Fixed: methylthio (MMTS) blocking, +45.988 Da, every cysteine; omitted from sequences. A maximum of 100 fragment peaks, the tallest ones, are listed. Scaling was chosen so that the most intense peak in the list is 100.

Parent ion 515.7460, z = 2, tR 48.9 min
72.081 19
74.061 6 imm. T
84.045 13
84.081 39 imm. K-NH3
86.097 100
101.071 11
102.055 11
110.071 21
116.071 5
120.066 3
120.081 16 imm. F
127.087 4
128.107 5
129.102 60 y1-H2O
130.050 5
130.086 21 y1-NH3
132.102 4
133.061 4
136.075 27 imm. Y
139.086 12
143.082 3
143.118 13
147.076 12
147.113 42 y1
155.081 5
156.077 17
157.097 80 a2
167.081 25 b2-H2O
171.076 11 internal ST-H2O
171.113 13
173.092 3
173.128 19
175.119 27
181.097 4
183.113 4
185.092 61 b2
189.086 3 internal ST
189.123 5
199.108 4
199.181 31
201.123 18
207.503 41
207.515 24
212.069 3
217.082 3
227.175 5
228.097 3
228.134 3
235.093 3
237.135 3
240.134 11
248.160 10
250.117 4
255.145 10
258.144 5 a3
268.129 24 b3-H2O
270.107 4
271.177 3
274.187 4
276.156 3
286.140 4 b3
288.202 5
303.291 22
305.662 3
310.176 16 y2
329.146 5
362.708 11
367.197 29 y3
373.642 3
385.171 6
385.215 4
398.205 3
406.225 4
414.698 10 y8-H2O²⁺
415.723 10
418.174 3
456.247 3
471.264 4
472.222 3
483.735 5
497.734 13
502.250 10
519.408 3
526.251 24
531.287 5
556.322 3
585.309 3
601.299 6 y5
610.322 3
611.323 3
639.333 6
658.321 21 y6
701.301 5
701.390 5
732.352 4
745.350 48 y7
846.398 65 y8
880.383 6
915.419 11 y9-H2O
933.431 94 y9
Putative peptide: PSTSGSFGYK
Certainty: high
Also possible: n/a
Molecular formula: C46H67N11O16
Calculated monoisotopic mass: 1029.4767 Da
From protein: Neuron navigator 1 (Nav1, Q8CH77)
Organism: Mus musculus
Precursor neutral mass: 1029.477 Da
Residues whose order the peaks leave open: S6-F7

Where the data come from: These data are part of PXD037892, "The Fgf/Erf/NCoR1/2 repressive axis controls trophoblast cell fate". Sampled organism(s): Mus musculus. Sample conditions: strain: TSGFP trophoblast stem cell line; material: trophoblast stem cells; genotype: Tbl1x-3xFlag overexpression; treatment: PD0325901; dose: 3 µM; extract: anti-FLAG co-immunoprecipitation of nuclear extract, on-bead digest; method: Q Exactive HF. The proteins had been digested by trypsin. Fragmented by HCD.